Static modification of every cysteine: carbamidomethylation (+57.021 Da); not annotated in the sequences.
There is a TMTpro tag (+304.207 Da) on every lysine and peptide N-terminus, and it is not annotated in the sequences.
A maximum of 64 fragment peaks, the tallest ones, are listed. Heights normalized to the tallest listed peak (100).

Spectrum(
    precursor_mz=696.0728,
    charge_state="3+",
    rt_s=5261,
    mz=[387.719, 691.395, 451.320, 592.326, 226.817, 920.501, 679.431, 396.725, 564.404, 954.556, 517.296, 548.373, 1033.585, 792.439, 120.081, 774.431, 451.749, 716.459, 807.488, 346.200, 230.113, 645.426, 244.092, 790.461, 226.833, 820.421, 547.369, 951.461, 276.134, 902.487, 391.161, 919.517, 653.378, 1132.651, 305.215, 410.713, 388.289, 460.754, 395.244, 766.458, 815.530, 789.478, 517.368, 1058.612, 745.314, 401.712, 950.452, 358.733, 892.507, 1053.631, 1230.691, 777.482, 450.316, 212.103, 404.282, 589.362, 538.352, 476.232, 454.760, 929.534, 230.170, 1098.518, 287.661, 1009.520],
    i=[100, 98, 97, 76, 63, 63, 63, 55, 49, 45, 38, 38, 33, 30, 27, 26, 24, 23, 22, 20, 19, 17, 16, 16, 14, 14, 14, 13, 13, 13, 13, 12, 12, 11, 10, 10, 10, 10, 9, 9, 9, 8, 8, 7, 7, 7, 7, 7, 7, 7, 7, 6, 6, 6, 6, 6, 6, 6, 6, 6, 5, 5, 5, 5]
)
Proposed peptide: ASEVTQLVFQDLK
Match probability: 99%
Close rivals: none found
Mods: only the fixed ones; Matched intensity: 56%; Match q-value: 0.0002; Protein: Two component response regulator (ragA, Q6MHZ0); Location: 122-134; Species: Bdellovibrio bacteriovorus
Fragment assignments: imm(F) at 120.081, int TQ-H2O at 212.103, int TQ at 230.113, int QD at 244.092, int FQ at 276.134, cleaved tag at 305.215, int FQD at 391.161, y4-H2O++ at 395.244, y1 at 451.320, y2 at 564.404, b3 at 592.326, y3 at 679.431, b4 at 691.395, b5-H2O at 774.431, y4-H2O at 789.478, y4-NH3 at 790.461, b5 at 792.439, y4 at 807.488, a6 at 892.507, b6-H2O at 902.487, b6 at 920.501, y5 at 954.556, b7 at 1033.585, y6 at 1053.631, b8 at 1132.651
Likely interfering peptide: LINAVQDVYLDSK, charge 3, m/z 696.07; its peaks: y2 at 538.352, b3 at 645.426, y3 at 653.378, b4 at 716.459, y4 at 766.458, b5 at 815.530, b7 at 1058.612

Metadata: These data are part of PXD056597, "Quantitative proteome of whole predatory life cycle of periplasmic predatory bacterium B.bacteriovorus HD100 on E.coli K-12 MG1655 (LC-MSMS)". Species sampled: Bdellovibrio bacteriovorus HD100. The sample: strain: HD100 and K-12 MG1655; material: cell pellet; genotype: wild type; medium: Ca/HEPES buffer. Digested with trypsin. Data were collected on Orbitrap Fusion Lumos.